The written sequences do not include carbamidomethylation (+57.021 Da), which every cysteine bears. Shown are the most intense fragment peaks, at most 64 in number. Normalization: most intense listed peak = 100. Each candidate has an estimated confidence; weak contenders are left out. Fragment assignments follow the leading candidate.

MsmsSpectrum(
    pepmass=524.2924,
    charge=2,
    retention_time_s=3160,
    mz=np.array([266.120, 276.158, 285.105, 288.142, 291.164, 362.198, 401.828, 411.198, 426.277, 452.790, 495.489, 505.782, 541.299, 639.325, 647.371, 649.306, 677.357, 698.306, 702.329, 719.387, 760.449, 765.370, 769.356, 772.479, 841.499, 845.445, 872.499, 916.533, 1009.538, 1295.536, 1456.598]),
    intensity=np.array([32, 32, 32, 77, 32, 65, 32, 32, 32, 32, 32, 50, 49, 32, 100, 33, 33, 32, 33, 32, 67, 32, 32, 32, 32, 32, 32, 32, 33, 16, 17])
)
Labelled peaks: 291.164: y3; 362.198: y4; 647.371: y7; 760.449: y8; 916.533: y10; 288.142: b3; 841.499: y9-H2O
Putative peptide: MGVLTLAAGSK (probable, 90%)
Molecular formula: C45H82N12O14S
Intensity explained: 34%
Bonds covered: 5 of 10
Observed mass: 1046.570 Da
Residues whose order the peaks leave open: G2-V3, T5-A7, G9-K11

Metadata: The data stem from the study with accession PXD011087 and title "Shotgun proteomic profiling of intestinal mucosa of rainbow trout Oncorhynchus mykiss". The sample was taken from Oncorhynchus mykiss. Sample details: material: posterior intestinal mucosa; treatment: mock exposure (sterile tryptic soya broth); time: 3 days post exposure; extract: FASP tryptic digest. Proteins were subjected to digestion with trypsin. Spectra were acquired on TripleTOF 5600.